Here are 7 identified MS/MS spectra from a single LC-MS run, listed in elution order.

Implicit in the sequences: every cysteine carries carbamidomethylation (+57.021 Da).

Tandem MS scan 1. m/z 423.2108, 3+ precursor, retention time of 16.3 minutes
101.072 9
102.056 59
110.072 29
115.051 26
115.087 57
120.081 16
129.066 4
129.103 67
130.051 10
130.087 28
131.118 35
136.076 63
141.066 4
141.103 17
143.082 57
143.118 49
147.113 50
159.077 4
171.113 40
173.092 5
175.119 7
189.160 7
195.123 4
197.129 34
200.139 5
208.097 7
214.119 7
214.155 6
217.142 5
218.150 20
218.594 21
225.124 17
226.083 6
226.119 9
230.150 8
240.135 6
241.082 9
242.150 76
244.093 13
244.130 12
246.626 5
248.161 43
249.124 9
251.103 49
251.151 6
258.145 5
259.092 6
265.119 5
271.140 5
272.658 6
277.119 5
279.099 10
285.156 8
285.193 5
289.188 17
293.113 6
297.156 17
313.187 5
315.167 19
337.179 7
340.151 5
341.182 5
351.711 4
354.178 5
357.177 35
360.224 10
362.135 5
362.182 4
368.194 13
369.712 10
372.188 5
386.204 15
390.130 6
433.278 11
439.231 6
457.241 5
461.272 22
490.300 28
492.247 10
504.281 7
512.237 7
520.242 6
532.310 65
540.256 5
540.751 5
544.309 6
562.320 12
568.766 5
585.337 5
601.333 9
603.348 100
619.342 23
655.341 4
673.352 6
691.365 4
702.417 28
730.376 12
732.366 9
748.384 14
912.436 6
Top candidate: LQDYEEK(+114.04)TK
Conf.: firm, 99%
Annotation: immonium Q 101.072; immonium E 102.056; y1-H2O 129.103; y1-NH3 130.087; immonium Y 136.076; y1 147.113; a2 214.155; b2-NH3 225.124; y2-H2O 230.150; b2 242.150; y2 248.161; b3-NH3 340.151; b3 357.177; y3 490.300; a4 492.247; b4 520.242; y8-H2O++ 568.766; y4-H2O 601.333; y4 619.342; y5-H2O 730.376; y5 748.384
Probable co-eluting peptide: AAVAATAAAK (2+), giving b2 143.082; y2 218.150; y3 289.188; b4 313.187; y4 360.224; y5 461.272; y6 532.310; y7 603.348; y8 702.417

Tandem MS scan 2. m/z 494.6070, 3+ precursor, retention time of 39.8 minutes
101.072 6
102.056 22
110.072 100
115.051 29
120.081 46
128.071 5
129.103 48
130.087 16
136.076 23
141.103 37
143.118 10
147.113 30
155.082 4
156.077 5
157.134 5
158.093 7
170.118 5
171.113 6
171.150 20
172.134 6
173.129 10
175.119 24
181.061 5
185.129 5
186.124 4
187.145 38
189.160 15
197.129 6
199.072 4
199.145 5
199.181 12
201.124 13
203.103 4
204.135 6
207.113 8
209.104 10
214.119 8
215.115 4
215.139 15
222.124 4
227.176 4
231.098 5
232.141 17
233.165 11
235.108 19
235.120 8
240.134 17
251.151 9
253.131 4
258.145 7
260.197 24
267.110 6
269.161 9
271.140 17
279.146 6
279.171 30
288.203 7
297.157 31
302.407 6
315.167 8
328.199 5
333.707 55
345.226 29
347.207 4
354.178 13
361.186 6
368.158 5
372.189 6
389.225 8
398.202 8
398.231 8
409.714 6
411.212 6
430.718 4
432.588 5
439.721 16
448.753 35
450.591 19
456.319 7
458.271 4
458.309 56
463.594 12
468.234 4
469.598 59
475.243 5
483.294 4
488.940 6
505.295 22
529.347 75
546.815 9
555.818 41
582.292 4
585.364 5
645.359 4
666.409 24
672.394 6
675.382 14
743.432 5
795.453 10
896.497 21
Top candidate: EK(+114.04)TLTEHALLGR
Conf.: firm, 99%
Annotation: a1 102.056; immonium H 110.072; LG-CO internal 143.118; AL-CO internal 157.134; y1-NH3 158.093; LG internal 171.113; y1 175.119; AL internal 185.129; TL-CO internal 187.145; TL-H2O internal 197.129; LL-CO internal 199.181; TE-CO internal 203.103; HA internal 209.104; y2-NH3 215.115; TL internal 215.139; LL internal 227.176; TE internal 231.098; y2 232.141; EH internal 267.110; y3-NH3 328.199; y6++ 333.707; y3 345.226; b2-H2O 354.178; TEH internal 368.158; b2 372.189; y7-H2O++ 389.225; y7++ 398.231; y8++ 448.753; y4 458.309; b7-H2O++ 468.234; y9++ 505.295; y5 529.347; y10-H2O++ 546.815; y10++ 555.818; y6 666.409; y7 795.453; y8 896.497

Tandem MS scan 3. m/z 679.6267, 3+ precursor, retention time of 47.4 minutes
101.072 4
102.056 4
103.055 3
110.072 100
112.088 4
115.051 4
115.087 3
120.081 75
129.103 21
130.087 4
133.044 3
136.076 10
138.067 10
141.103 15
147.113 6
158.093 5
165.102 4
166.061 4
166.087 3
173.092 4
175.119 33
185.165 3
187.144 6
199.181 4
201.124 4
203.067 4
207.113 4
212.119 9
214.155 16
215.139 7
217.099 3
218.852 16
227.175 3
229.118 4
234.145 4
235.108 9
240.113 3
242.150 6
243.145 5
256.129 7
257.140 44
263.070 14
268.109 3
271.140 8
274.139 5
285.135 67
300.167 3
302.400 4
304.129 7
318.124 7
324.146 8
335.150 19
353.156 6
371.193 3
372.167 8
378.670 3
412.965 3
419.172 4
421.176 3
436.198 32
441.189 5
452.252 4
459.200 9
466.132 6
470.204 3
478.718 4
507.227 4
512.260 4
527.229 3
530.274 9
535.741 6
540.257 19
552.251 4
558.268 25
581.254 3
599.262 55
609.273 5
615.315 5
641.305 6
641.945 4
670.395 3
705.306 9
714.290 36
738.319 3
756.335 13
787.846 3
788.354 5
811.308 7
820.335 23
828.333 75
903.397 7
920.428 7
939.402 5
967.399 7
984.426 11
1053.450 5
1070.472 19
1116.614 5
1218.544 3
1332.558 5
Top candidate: HFSSVM(+15.99)DFK(+114.04)NDYTCR
Conf.: firm, 99%
Annotation: immonium H 110.072; immonium R-NH3 112.088; immonium F 120.081; immonium C(cam) 133.044; immonium Y 136.076; y1-NH3 158.093; y1 175.119; FS-CO internal 207.113; FS-H2O internal 217.099; FS internal 235.108; SSV-H2O internal 256.129; a2 257.140; M(+15.99)D internal 263.070; SSV internal 274.139; b2 285.135; y2-NH3 318.124; y2 335.150; b6++ 353.156; b3 372.167; y3-NH3 419.172; SSVM(+15.99) internal 421.176; y3 436.198; b4-H2O 441.189; b4 459.200; y7-NH3++ 527.229; a5 530.274; y7++ 535.741; b5-H2O 540.257; b5 558.268; y4-H2O 581.254; y4 599.262; y8++ 609.273; b6-CH4SO 641.305; b6 705.306; y5 714.290; b7-CH4SO 756.335; y6-NH3 811.308; b7 820.335; y6 828.333; b8-CH4SO 903.397; a8 939.402; b8 967.399; y7-NH3 1053.450; y7 1070.472; y9 1332.558

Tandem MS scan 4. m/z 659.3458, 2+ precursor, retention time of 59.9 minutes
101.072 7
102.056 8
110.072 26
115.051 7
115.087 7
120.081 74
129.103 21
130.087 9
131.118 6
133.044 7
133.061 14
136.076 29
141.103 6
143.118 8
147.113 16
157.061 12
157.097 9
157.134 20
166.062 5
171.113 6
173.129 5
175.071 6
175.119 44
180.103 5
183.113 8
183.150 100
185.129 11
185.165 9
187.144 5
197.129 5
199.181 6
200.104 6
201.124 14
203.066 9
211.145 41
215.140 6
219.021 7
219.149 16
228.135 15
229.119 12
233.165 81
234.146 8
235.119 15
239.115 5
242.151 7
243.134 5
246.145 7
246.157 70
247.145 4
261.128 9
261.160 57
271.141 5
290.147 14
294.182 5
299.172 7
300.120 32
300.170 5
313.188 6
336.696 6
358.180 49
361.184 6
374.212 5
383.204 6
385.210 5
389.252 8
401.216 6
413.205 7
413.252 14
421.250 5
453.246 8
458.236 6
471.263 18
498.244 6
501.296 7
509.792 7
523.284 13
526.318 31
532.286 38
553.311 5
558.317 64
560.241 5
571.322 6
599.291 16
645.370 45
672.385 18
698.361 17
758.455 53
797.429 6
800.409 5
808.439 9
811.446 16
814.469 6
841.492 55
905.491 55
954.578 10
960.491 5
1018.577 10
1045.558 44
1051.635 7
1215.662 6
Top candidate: SDPIM(+15.99)LLK(+114.04)DR
Conf.: firm, 99%
Annotation: a2 175.071; y1 175.119; b2 203.066; y2 290.147; b3 300.120; PIM(+15.99) internal 358.180; IM(+15.99)L internal 374.212; a4 385.210; b4 413.205; y6-CH4SO++ 421.250; y6++ 453.246; PIM(+15.99)L internal 471.263; y7++ 509.792; y8-CH4SO++ 526.318; y3 532.286; y8++ 558.317; b5 560.241; y4 645.370; y5 758.455; y6-CH4SO 841.492; y6 905.491; y7-CH4SO 954.578; y7 1018.577; y8-CH4SO 1051.635

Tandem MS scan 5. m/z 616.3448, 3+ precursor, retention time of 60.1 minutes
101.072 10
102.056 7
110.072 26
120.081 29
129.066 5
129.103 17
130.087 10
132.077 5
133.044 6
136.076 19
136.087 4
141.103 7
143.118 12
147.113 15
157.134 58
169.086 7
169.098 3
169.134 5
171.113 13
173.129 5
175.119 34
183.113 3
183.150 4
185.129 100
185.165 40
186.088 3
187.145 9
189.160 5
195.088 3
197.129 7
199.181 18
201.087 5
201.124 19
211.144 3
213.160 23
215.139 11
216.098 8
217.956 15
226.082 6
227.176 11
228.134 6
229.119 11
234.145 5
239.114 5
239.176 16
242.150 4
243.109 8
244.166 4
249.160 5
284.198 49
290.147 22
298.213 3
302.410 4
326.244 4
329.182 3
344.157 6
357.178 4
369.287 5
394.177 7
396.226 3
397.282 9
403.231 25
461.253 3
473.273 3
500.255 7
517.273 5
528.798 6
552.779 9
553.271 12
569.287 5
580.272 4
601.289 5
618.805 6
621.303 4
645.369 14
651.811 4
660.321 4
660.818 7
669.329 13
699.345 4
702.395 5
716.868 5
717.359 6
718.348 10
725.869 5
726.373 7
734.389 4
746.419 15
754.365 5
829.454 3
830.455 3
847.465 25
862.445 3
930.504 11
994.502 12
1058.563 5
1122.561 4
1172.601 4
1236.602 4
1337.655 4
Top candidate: LAVILTNQM(+15.99)TTK(+114.04)IDR
Conf.: good, 90%
Annotation: immonium Q 101.072; AV-CO internal 143.118; a2 157.134; AV internal 171.113; y1 175.119; b2 185.129; VI-CO internal 185.165; LT-CO internal 187.145; LT-H2O internal 197.129; IL-CO internal 199.181; ID-CO internal 201.124; VI internal 213.160; LT internal 215.139; TN internal 216.098; IL internal 227.176; ID internal 229.119; NQ internal 243.109; b3 284.198; y2 290.147; VIL internal 326.244; LTN internal 329.182; TNQ internal 344.157; a4 369.287; b4 397.282; y3 403.231; y8-H2O++ 552.779; y8-NH3++ 553.271; y9++ 618.805; y4 645.369; y10-H2O++ 660.321; y10-NH3++ 660.818; y10++ 669.329; y11-H2O++ 716.868; y11-NH3++ 717.359; y11++ 725.869; y11++ 13C 726.373; y5 746.419; y6-H2O 829.454; y6-H2O 13C 830.455; y6 847.465; y7-CH4SO 930.504; y7 994.502; y8-CH4SO 1058.563; y8 1122.561; y9-CH4SO 1172.601; y9 1236.602; y10 1337.655

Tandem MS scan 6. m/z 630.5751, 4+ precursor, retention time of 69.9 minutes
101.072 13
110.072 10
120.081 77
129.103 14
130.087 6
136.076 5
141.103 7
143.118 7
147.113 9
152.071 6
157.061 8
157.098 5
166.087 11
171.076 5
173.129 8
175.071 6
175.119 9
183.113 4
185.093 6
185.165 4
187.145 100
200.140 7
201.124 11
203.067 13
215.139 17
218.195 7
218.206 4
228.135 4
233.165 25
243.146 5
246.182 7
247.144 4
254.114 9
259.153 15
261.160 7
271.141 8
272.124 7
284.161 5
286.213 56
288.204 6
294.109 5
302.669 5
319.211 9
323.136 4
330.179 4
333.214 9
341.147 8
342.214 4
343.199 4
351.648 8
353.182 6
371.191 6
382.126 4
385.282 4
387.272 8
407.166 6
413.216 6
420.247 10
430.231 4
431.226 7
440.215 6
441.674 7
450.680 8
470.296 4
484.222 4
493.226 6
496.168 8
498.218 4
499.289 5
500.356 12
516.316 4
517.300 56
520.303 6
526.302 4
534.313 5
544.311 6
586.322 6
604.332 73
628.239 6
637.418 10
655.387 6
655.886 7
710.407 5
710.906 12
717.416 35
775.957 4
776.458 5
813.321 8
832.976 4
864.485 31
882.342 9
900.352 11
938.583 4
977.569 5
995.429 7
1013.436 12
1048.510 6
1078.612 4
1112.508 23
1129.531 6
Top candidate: VM(+15.99)EHDGQSLVK(+114.04)STIFISPSSVK
Conf.: firm, 99%
Annotation: immonium Q 101.072; immonium H 110.072; immonium F 120.081; y1-H2O 129.103; y1-NH3 130.087; y1 147.113; SS-H2O internal 157.061; SP-CO internal 157.098; SL-CO internal 173.129; SS internal 175.071; b2-CH4SO 183.113; SP internal 185.093; TI-CO internal 187.145; SL internal 201.124; TI internal 215.139; IF-CO internal 233.165; y2 246.182; SPS-H2O internal 254.114; y5++ 259.153; IF internal 261.160; SPS internal 272.124; y6++ 302.669; K(+114.04)S internal 330.179; y3 333.214; VK(+114.04) internal 342.214; PSSV internal 371.191; b7++ 407.166; K(+114.04)ST-H2O internal 413.216; y4 420.247; K(+114.04)ST internal 431.226; b8-H2O++ 441.674; b8++ 450.680; b9-H2O++ 498.218; y5-H2O 499.289; y5 517.300; K(+114.04)STI internal 544.311; y6-H2O 586.322; y6 604.332; b5 628.239; y7 717.416; b7 813.321; y8 864.485; b8-H2O 882.342; b8 900.352; y9 977.569; b9-H2O 995.429; b9 1013.436; b10-CH4SO 1048.510; y10 1078.612; b10 1112.508

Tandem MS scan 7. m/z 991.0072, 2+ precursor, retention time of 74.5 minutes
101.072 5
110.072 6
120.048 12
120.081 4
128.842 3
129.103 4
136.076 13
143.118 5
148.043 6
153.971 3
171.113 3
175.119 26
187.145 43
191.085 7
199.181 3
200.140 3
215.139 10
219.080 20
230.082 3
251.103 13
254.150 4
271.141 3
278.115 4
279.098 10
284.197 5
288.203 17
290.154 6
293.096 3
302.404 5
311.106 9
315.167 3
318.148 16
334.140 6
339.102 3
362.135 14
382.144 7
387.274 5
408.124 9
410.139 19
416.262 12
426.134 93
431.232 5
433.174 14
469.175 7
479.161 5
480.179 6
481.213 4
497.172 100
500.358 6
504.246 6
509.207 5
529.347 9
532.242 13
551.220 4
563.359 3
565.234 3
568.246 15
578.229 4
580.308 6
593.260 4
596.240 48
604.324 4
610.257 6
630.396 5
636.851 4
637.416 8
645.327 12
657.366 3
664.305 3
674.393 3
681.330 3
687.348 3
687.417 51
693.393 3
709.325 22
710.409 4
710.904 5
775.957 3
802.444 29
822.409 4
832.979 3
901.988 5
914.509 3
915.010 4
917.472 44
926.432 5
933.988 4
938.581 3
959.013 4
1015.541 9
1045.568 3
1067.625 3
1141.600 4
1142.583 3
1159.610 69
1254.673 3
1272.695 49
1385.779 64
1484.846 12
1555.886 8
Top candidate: DYM(+15.99)AVLIK(+114.04)DDGTLQLR
Conf.: firm, 99%
Annotation: immonium Q 101.072; immonium Y 136.076; AV-CO internal 143.118; AV internal 171.113; y1 175.119; TL-CO internal 187.145; M(+15.99)A-CO internal 191.085; TL internal 215.139; M(+15.99)A internal 219.080; a2 251.103; b2 279.098; AVL internal 284.197; y2 288.203; YM(+15.99) internal 311.106; M(+15.99)AV internal 318.148; b3-CH4SO 362.135; YM(+15.99)A internal 382.144; b3-H2O 408.124; y3 416.262; b3 426.134; M(+15.99)AVL internal 431.232; b4-CH4SO 433.174; a4 469.175; b4-H2O 479.161; YM(+15.99)AV internal 481.213; b4 497.172; y4 529.347; b5-CH4SO 532.242; a5 568.246; b5-H2O 578.229; y9++ 580.308; b5 596.240; y5 630.396; y10++ 636.851; b6-CH4SO 645.327; a6 681.330; y6 687.417; y11++ 693.393; b6 709.325; y7 802.444; b7 822.409; y8 917.472; prec-CH4SO++ 959.013; y9-H2O 1141.600; y9-NH3 1142.583; y9 1159.610; y10-H2O 1254.673; y10 1272.695; y11 1385.779; y12 1484.846; y13 1555.886

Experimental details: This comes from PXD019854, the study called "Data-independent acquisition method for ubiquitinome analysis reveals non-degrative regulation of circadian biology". Organism: Homo sapiens. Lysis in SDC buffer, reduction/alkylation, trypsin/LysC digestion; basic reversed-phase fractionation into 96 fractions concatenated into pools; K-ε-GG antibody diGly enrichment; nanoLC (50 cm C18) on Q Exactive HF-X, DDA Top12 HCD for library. Digestion enzyme: trypsin. The experiment used HCD for fragmentation.